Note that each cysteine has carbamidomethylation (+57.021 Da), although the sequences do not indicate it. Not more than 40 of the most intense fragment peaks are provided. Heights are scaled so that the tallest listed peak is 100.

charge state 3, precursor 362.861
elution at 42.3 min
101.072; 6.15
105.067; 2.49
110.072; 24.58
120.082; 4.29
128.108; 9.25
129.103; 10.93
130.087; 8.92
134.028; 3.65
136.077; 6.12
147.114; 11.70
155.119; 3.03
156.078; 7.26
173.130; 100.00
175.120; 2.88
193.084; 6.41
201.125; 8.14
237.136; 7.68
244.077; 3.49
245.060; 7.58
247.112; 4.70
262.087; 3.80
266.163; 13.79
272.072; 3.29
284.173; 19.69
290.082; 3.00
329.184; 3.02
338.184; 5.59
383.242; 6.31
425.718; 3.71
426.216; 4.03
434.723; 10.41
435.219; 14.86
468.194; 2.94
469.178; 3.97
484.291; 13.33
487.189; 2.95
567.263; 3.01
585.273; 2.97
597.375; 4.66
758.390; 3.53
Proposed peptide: SIQ(deam)CLTVHK
Confidence: 98%
Molecular formula: C46H79N13O15S; Calculated mass: 1085.5539 Da; Protein's organism: Homo sapiens; Neutral mass: 1085.561 Da
Interpreted peaks:
mz,ion
147.114,y1
284.173,y2
383.242,y3
484.291,y4
597.375,y5
201.125,b2
129.103,y1-H2O
130.087,y1-NH3
266.163,y2-H2O
434.723,y7-H2O(2+)
435.219,y7-NH3(2+)
585.273,b5-H2O
173.130,a2
237.136,VH internal
262.087,Q(deam)C-CO internal
290.082,Q(deam)C internal
338.184,TVH internal
110.072,immonium H

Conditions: The sample is from Homo sapiens. Sample conditions: method: Q Exactive, LC-MS/MS. The sample was digested using trypsin. Fragmentation used: HCD.